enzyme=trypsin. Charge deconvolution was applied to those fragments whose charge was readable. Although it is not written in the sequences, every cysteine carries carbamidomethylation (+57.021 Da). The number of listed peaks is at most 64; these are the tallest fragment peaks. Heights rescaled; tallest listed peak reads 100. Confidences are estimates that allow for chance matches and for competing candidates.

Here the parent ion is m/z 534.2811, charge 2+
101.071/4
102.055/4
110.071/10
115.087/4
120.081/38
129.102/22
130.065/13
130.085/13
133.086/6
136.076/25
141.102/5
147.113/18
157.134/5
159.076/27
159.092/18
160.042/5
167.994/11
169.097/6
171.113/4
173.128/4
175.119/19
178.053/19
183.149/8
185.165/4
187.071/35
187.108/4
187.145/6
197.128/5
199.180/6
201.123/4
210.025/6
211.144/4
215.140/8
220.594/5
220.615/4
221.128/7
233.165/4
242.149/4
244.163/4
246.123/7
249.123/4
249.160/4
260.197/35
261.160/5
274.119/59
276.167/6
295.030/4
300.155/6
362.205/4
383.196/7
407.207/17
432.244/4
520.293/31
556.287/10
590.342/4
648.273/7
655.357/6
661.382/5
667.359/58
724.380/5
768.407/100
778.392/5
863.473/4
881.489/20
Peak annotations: immonium F 120.08, a2 159.08, y1 175.12, b2 187.07, LT-CO internal 187.15, LT-H2O internal 197.13, LT internal 215.14, TF-CO internal 221.13, FL-CO internal 233.17, TF internal 249.12, FL internal 261.16, y2 276.17, b3 300.16, LTF internal 362.21, b4-H2O 383.20, y3 407.21, y7-H2O²⁺ 432.24, y4 520.29, y5 667.36, y6 768.41, y7-H2O 863.47, y7 881.49
Peptide matches:
1) DALTFLMTR | 0.99
Molecular formula: C47H78N12O14S; Calculated mass: 1066.5481 Da; Matched intensity: 51%; Bond coverage: 7 of 8; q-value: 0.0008; Residues whose order the peaks leave open: D1-A2